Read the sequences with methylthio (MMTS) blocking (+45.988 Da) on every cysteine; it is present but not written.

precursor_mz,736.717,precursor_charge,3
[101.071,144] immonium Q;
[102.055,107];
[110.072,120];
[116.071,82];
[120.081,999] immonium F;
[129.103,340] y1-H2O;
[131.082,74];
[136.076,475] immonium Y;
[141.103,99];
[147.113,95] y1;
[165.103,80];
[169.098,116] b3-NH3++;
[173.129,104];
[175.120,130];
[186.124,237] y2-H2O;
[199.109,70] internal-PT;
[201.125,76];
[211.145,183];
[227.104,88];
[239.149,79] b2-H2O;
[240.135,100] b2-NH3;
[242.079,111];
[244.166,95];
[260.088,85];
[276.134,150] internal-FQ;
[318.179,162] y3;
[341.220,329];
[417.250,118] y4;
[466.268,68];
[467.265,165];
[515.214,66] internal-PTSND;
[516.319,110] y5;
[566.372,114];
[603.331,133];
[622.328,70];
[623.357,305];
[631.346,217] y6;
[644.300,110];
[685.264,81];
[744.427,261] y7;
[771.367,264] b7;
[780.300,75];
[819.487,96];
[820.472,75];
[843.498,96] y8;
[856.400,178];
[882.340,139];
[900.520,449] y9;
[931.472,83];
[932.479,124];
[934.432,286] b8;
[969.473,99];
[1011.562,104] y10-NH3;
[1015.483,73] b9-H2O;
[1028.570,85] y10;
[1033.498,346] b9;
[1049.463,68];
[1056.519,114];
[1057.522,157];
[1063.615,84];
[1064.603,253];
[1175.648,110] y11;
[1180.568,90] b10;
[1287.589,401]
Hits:
1) KQPTSNDYVFQGVIDVVNGK | secure
Monoisotopic mass: 2207.1222 Da
Source protein: Ribosome-releasing factor 2, mitochondrial (MEF2, P39677)
Observed mass: 2207.129 Da

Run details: The biological source of the sample is Saccharomyces cerevisiae. Sample conditions: material: mitochondria; method: Orbitrap Exploris 480, DDA positive mode. The sample was digested using trypsin.